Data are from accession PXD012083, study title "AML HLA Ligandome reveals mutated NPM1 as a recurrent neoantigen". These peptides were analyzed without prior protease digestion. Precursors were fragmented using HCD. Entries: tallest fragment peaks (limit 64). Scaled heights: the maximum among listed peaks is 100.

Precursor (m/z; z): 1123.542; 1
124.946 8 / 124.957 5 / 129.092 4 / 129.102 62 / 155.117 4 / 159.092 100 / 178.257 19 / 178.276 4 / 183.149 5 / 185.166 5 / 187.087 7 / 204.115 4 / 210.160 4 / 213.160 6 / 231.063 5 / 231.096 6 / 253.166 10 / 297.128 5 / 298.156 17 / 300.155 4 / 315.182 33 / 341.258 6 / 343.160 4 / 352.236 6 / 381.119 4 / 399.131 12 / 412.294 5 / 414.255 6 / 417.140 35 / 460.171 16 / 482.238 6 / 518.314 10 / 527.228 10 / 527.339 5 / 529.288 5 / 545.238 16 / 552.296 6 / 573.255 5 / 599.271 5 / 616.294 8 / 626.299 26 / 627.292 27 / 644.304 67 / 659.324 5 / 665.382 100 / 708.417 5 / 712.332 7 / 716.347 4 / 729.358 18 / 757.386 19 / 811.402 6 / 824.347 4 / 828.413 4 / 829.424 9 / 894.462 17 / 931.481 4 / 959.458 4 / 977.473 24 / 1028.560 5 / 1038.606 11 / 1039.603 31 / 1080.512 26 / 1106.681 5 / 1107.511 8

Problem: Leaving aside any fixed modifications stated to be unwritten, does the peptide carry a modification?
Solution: Nope.

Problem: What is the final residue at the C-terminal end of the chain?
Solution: Y, tyrosine.

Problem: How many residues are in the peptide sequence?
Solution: It contains 9 residues.

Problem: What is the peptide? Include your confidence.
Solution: DDWKVIANY [98%]

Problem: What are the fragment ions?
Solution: immonium W at 159.092 | b2 at 231.063 | int(KVI) at 341.258 | int(KVIA) at 412.294 | b3 at 417.140 | b4-H2O at 527.228 | b4 at 545.238 | b5-H2O at 626.299 | b5 at 644.304 | b6 at 757.386 | b7-NH3 at 811.402 | b7 at 828.413

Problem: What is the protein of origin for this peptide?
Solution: Transcriptional activator Myb (MYB, P10242), residues 61 to 69.

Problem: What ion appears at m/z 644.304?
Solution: The peak at m/z 644.304 comes from b5, that is, the first 5 residues (DDWKV), charge 1+.

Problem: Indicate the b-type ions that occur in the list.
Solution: b2, b3, b4, b5, b6 and b7.